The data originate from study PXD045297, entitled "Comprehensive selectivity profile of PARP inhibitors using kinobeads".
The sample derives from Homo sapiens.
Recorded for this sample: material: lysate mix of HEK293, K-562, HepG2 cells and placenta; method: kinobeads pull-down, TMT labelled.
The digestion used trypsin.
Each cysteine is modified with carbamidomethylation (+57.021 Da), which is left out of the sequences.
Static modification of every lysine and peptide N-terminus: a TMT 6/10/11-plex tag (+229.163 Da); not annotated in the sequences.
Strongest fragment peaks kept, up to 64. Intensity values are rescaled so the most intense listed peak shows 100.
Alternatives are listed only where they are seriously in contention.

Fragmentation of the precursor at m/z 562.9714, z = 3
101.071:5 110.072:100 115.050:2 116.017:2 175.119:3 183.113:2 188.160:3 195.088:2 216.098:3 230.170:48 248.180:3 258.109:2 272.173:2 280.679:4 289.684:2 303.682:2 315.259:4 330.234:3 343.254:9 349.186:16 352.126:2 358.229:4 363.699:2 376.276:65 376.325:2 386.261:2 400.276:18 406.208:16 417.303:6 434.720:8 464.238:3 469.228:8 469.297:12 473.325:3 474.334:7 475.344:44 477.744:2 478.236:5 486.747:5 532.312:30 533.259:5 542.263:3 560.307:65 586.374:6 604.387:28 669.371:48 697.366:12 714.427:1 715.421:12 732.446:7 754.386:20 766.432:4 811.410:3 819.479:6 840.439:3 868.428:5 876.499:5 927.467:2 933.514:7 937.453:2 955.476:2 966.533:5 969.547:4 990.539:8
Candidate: LGCHGGGSQEVK [0.99]
Mods: only the fixed ones; Theoretical neutral mass: 1685.8925 Da; Error: -0.1 ppm; Matched intensity: 87%; Bonds covered: 11 of 11; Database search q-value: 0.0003; Precursor neutral mass: 1685.892 Da
Identified fragments: {"110.072": "H immonium", "376.276": "y1", "560.307": "b3", "669.371": "a4", "230.170": "whole tag", "475.344": "y2", "532.312": "a3", "604.387": "y3", "754.386": "b5", "400.276": "b2", "406.208": "b6++", "349.186": "b4++", "715.421": "y4-NH3", "697.366": "b4", "343.254": "b1", "469.228": "b8-H2O++", "990.539": "y8", "434.720": "b7++", "732.446": "y4", "933.514": "y7", "586.374": "y3-H2O", "819.479": "y5", "478.236": "b8++", "868.428": "b7", "533.259": "b9-H2O++", "101.071": "Q immonium", "876.499": "y6", "315.259": "a1", "811.410": "b6", "216.098": "int SQ", "542.263": "b9++", "840.439": "a7", "258.109": "int QE", "195.088": "int HG", "937.453": "b8-H2O", "115.050": "int GG"}